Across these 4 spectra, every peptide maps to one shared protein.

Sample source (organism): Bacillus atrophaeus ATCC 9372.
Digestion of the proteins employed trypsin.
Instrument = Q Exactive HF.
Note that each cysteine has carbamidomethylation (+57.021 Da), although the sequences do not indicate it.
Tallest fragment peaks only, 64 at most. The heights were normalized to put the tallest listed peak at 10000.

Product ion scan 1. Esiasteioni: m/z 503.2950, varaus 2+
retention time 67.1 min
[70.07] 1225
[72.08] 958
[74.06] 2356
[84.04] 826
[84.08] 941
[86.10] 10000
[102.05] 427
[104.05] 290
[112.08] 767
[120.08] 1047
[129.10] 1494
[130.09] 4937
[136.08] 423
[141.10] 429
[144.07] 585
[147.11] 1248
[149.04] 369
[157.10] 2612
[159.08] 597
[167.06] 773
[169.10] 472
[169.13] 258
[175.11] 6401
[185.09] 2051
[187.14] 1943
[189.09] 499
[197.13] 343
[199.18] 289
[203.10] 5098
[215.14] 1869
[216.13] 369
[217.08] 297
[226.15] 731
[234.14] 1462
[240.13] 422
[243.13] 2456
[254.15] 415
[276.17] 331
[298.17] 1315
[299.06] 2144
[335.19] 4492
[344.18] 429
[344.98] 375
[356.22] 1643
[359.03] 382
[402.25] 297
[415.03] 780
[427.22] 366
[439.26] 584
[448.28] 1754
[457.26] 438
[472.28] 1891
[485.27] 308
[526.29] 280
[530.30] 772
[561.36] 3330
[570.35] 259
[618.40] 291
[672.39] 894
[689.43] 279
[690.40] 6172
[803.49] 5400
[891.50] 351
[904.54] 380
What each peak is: y1 +K = 147.11 | y2 +S = 234.14 | y3 +T = 335.19 | y4 +I = 448.28 | y5 +L = 561.36 | y6 +E = 690.40 | y7 +I = 803.49 | y7++ = 402.25 | y8 +T = 904.54 | b2 +TT = 203.10 | y1-H2O = 129.10 | y1-NH3 = 130.09 | y2-H2O = 216.13 | y6-H2O = 672.39 | b2-H2O = 185.09 | b3-H2O = 298.17 | b4-H2O = 427.22 | a1 = 74.06 | a2 = 175.11 | TI-CO internal = 187.14 | TS internal = 189.09 | TI-H2O internal = 197.13 | TI internal = 215.14 | IE internal = 243.13 | TIE internal = 344.18 | IEL internal = 356.22 | TIEL internal = 457.26 | immonium E-H2O = 84.04 | immonium K-NH3 = 84.08 | immonium L/I = 86.10 | immonium E = 102.05
Best hit: TTIELITSK (confidence 99%)

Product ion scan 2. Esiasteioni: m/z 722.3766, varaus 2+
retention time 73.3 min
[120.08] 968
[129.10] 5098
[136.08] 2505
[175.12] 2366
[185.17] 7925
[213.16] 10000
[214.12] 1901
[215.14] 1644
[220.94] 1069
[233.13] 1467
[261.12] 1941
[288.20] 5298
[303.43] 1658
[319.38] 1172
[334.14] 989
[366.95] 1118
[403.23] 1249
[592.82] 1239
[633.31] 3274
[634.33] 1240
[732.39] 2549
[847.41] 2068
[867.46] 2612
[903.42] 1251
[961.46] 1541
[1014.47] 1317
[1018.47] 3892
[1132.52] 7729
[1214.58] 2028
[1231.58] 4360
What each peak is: y1 +R = 175.12 | y2 +I = 288.20 | y3 +D = 403.23 | y5 +TE = 633.31 | y6 +V = 732.39 | y7 +D = 847.41 | y8 +N = 961.46 | y9 +G = 1018.47 | y10 +N = 1132.52 | y11 +V = 1231.58 | b2 +VL = 213.16 | y11-NH3 = 1214.58 | a2 = 185.17 | VN internal = 214.12
Best hit: VLVNGNDVTEDIR (confidence 99%)

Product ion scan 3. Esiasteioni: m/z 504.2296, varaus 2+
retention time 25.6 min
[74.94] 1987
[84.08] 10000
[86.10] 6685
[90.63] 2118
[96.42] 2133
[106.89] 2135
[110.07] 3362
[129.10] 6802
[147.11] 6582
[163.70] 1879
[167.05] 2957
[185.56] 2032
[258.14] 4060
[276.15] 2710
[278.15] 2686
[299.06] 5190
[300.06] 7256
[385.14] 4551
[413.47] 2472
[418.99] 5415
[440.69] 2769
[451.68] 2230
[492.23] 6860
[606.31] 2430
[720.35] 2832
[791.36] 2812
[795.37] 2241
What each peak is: y1 +K = 147.11 | y2 +E = 276.15 | y4 +TD = 492.23 | y6 +DL = 720.35 | y7 +A = 791.36 | y1-H2O = 129.10 | y2-H2O = 258.14 | b4-H2O = 385.14 | immonium K-NH3 = 84.08 | immonium L/I = 86.10
Best hit: ESADLTDEK (confidence 99%)

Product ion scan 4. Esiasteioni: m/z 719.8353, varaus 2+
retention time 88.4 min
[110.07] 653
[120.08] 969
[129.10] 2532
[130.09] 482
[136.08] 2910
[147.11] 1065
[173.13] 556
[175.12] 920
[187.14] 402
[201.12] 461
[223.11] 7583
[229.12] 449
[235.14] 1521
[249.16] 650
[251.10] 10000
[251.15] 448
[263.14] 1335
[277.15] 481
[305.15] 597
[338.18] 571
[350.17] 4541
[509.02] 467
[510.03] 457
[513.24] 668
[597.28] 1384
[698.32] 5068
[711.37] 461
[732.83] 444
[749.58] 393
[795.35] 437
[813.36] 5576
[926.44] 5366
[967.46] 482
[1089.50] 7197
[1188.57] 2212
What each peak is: y1 +R = 175.12 | y2 +Y = 338.18 | y5 +GAM = 597.28 | y6 +T = 698.32 | y7 +D = 813.36 | y8 +I = 926.44 | y9 +Y = 1089.50 | y10 +V = 1188.57 | b2 +SY = 251.10 | b3 +V = 350.17 | b4 +Y = 513.24 | y7-H2O = 795.35 | a2 = 223.11 | ID-CO internal = 201.12 | ID internal = 229.12 | YV-CO internal = 235.14 | YI-CO internal = 249.16 | YV internal = 263.14 | YI internal = 277.15 | immonium Y = 136.08
Best hit: SYVYIDTGAMYR (confidence 99%)

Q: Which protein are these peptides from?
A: Cytidylate kinase (cmk, A0ABM5LY80).

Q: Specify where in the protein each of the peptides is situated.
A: SYVYIDTGAMYR (29-40), ESADLTDEK (49-57), TTIELITSK (66-74), VLVNGNDVTEDIR (79-91).

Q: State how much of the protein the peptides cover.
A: 43 of the 228 residues, or 19%.